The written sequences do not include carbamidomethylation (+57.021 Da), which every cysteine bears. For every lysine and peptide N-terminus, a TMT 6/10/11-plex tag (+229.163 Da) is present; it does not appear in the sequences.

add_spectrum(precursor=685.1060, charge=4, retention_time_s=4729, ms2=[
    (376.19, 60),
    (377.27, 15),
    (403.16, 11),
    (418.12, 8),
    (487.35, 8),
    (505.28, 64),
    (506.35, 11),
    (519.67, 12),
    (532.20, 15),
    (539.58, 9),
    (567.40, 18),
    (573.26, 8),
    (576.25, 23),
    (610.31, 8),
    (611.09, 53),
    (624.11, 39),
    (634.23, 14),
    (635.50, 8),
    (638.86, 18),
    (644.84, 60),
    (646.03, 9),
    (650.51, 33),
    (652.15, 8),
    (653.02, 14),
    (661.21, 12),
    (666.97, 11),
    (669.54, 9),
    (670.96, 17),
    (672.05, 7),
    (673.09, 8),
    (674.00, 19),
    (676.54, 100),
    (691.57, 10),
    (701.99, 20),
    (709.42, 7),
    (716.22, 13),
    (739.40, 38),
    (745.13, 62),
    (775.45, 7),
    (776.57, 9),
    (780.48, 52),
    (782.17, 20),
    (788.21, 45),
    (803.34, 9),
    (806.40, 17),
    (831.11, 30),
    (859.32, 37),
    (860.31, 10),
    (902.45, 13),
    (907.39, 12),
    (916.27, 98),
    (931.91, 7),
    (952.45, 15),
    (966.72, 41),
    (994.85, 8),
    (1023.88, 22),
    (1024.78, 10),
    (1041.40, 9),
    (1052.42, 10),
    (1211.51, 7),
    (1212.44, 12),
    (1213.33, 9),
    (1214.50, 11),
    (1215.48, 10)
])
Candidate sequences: {"DQALKDDDAETGLTDGEEK": "confident, 99%"}
Modifications: only the fixed ones
Theoretical neutral mass: 2736.3910 Da
Matched intensity: 38%
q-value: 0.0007
Measured neutral mass: 2736.395 Da
Order taken from the database: D1-L4, K5-A9
Interpreted peaks:
376.19 → y1
377.27 → y1 isotope
487.35 → y2-H2O
505.28 → y2
506.35 → y2 isotope
634.23 → y3
691.57 → y4
716.22 → b9^2+
780.48 → b10^2+
806.40 → y5
831.11 → b11^2+
859.32 → b12^2+
907.39 → y6
916.27 → b13^2+
966.72 → b14^2+
1023.88 → b15^2+
1041.40 → y15^2+
1052.42 → b16^2+

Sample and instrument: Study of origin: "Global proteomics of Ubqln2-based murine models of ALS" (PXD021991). The study covers Homo sapiens and Mus musculus. Sample details: material: hippocampus; tmt channels: Ubqln2 knockout and wild type littermates mixed; method: TMT10-plex SPS-MS3, Orbitrap Fusion; fraction: 4. The protein sample was treated with trypsin for digestion. Spectra were acquired by CID fragmentation. MS2 resolution: low (0.5 m/z tolerance).